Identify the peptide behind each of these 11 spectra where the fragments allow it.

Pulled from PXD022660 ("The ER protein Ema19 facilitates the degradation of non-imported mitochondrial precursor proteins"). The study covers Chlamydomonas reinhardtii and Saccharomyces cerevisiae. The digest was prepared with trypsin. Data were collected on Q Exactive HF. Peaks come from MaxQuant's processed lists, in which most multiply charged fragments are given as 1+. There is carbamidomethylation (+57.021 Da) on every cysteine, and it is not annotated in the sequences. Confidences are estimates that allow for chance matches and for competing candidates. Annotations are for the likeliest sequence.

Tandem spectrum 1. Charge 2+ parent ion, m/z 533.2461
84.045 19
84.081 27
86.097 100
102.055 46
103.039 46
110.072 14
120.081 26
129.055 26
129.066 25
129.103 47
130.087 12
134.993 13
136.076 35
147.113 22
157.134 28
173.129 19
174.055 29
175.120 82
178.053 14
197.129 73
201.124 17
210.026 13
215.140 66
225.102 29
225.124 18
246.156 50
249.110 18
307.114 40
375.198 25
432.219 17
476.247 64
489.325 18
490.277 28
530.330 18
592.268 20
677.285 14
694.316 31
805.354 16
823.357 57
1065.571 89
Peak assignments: 84.05 (imm. E-H2O), 86.10 (imm. L/I), 102.06 (a1), 120.08 (imm. F), 175.12 (y1), 215.14 (a2), 225.12 (b2-H2O), 432.22 (y3), 805.35 (y6-H2O), 823.36 (y6)
Sequence: ELFEDEQR
Assignment confidence: 35%
Precursor neutral mass: 1064.478 Da

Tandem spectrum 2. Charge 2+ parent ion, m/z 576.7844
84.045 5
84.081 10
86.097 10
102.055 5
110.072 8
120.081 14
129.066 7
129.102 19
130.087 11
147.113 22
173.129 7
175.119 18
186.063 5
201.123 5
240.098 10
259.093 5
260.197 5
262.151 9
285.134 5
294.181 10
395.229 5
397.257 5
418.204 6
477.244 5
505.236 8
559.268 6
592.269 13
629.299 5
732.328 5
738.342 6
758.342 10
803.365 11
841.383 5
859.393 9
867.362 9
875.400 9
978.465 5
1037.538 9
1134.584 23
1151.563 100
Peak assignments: none made
Sequence: not identified
Precursor neutral mass: 1151.554 Da

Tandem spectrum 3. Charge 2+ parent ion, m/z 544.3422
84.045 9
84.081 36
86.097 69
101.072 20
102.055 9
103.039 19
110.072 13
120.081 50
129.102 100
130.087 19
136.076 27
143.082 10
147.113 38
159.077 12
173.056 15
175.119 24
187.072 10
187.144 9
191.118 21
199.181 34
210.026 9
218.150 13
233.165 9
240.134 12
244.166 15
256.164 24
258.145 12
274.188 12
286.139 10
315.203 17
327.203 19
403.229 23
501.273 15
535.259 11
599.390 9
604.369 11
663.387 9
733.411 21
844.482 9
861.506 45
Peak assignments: 84.05 (imm. E-H2O), 84.08 (imm. K-NH3), 86.10 (imm. L/I), 102.06 (imm. E), 129.10 (y1-H2O), 130.09 (y1-NH3), 147.11 (y1), 199.18 (a2), 327.20 (b6-NH3++), 604.37 (y6), 733.41 (y7), 844.48 (y8-NH3), 861.51 (y8)
Sequence: LLKESVIASK
Assignment confidence: 75%
Precursor neutral mass: 1086.670 Da

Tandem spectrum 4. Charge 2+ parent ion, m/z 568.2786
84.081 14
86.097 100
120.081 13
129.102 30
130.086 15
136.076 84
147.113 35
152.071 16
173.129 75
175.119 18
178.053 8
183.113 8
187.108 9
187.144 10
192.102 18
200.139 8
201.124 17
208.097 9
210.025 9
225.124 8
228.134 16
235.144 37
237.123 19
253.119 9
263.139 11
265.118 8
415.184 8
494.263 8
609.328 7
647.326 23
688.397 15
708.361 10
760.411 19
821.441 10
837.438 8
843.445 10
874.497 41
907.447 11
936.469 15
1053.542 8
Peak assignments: none made
Sequence: no peptide assigned
Precursor neutral mass: 1134.543 Da

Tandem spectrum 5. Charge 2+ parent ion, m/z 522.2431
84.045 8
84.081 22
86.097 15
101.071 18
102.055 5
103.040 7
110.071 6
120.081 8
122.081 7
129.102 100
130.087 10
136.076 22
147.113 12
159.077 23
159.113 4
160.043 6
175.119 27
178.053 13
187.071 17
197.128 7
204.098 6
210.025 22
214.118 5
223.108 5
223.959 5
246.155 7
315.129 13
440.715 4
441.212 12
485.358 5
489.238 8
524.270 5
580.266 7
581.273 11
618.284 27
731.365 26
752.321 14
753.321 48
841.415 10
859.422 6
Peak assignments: none made
Sequence: none found
Precursor neutral mass: 1042.472 Da

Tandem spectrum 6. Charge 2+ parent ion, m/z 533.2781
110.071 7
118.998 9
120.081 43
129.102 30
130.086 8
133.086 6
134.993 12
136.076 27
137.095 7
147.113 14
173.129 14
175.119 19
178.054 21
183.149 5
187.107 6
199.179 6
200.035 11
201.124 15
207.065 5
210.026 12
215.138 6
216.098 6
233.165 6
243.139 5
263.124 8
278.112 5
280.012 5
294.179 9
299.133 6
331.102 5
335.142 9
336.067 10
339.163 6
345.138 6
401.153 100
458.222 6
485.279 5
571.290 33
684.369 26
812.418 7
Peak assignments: none made
Sequence: unassigned
Precursor neutral mass: 1064.542 Da

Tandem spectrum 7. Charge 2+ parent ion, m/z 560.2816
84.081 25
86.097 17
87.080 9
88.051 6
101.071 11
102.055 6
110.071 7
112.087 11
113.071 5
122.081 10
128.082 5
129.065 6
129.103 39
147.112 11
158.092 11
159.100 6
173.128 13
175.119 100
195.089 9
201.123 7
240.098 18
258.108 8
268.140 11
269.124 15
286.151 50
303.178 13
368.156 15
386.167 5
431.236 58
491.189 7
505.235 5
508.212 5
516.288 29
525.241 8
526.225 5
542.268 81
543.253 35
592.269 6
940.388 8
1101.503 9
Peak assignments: none made
Sequence: no reliable match
Precursor neutral mass: 1118.549 Da

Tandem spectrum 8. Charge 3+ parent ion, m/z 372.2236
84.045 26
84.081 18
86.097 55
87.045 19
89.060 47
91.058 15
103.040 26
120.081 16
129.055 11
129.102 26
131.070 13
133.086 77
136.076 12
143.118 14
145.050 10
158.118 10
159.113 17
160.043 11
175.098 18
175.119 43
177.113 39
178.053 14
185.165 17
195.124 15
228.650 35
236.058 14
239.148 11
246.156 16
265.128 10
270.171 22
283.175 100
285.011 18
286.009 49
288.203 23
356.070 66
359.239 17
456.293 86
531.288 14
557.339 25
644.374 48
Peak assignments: none made
Sequence: none found
Precursor neutral mass: 1113.649 Da

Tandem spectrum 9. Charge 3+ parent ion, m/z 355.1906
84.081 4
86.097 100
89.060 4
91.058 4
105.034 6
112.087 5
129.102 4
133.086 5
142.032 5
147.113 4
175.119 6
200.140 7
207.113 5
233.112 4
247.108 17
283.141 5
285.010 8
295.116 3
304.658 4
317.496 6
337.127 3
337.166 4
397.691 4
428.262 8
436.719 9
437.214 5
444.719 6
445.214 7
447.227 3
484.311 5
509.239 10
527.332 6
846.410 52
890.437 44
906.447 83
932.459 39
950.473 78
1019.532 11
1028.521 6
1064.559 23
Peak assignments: none made
Sequence: unidentified
Precursor neutral mass: 1062.550 Da

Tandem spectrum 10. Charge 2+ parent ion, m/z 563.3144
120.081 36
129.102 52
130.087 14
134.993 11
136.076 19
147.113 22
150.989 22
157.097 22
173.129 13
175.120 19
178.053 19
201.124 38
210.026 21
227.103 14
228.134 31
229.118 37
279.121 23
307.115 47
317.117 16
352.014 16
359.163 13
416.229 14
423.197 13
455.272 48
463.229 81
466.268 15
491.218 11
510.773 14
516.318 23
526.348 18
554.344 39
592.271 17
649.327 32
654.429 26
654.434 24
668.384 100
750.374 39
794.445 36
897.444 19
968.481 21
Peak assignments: none made
Sequence: no reliable match
Precursor neutral mass: 1124.614 Da

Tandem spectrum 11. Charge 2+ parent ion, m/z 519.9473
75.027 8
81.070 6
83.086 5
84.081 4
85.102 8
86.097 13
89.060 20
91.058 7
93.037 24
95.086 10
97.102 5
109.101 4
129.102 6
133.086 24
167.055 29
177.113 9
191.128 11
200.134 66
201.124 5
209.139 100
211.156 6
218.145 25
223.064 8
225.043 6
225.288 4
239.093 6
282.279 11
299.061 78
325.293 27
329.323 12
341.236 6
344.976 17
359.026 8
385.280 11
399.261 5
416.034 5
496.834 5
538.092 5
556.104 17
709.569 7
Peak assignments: none made
Sequence: unknown
Precursor neutral mass: 1037.880 Da